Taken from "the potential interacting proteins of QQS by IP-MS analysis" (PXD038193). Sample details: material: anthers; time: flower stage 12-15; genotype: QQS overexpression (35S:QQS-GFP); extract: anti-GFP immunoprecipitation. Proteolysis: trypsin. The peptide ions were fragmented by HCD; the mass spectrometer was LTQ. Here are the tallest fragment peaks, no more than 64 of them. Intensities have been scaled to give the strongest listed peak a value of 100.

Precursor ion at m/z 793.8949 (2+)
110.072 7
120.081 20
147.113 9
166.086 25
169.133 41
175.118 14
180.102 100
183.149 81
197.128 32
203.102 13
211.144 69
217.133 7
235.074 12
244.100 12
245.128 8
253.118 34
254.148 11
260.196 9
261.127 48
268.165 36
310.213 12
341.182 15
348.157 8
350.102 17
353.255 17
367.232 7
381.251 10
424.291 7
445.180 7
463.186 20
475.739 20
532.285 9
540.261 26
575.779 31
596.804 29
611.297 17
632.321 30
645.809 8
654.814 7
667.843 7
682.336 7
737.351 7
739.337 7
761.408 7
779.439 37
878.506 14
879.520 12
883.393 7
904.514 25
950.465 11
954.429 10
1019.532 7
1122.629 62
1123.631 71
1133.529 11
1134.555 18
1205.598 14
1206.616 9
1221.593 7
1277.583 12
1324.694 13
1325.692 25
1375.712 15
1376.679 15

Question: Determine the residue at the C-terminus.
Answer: Phenylalanine, i.e. F.

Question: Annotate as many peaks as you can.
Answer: {"166.086": "y1", "253.118": "y2", "1133.529": "y10", "1277.583": "y12", "737.351": "y14(2+)", "211.144": "b2", "310.213": "b3", "367.232": "b4", "950.465": "b9", "475.739": "b9(2+)", "532.285": "b10(2+)", "596.804": "b11(2+)", "632.321": "b12(2+)", "667.843": "b13(2+)", "183.149": "a2", "254.148": "int(PVG)", "341.182": "int(PVGS)", "739.337": "int(PFDHLE)", "110.072": "immonium H", "120.081": "immonium F"}

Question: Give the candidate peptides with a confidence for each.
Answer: {"IPVGSPFDHLEAASF": "99%"}

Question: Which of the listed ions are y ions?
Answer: y1, y2, y10, y12 and y14.

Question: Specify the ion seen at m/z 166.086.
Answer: The peak at m/z 166.086 is assigned to y1, which represents the last residue (F), charge 1+.